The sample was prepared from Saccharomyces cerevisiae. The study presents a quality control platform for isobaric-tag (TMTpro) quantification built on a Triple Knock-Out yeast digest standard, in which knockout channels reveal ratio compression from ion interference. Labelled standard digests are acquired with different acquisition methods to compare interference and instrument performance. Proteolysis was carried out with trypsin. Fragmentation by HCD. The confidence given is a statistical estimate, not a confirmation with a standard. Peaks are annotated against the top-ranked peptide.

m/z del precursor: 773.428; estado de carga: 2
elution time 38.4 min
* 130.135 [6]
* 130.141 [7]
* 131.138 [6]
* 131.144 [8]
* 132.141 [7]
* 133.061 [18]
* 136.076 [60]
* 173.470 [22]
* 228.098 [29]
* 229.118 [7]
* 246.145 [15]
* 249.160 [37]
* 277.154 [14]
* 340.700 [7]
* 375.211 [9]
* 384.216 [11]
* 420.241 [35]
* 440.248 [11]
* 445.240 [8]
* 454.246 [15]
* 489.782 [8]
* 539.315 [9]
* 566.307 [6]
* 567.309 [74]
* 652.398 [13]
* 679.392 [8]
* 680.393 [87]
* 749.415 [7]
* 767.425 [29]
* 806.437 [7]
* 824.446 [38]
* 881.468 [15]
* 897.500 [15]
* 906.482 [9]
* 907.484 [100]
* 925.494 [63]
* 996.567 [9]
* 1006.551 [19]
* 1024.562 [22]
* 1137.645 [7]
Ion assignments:
y1	133.061
y2	246.145
b1	420.241
b2	567.309
b3	680.393
b4	767.425
b5	824.446
b6	925.494
b7	1024.562
b8	1137.645
y2-NH3	229.118
b4-H2O	749.415
b5-H2O	806.437
b6-H2O	907.484
b7-H2O	1006.551
a2	539.315
a3	652.398
a6	897.500
a7	996.567
internal-LY-CO	249.160
internal-LY	277.154
imm. Y	136.076
Best hit: [+304.2054]-DFLSGTVLYLN (prob. 0.99)
PTMs: an iTRAQ 8-plex tag on the N-terminus | Monoisotopic mass: 1544.8393 Da | Matched intensity: 78% | Protein match: Mannose-1-phosphate guanyltransferase (PSA1, P41940) | Organism: Saccharomyces cerevisiae | Precursor neutral mass: 1544.841 Da | Specificity: one end was not made by the enzyme | Order not fixed by the main ion series: none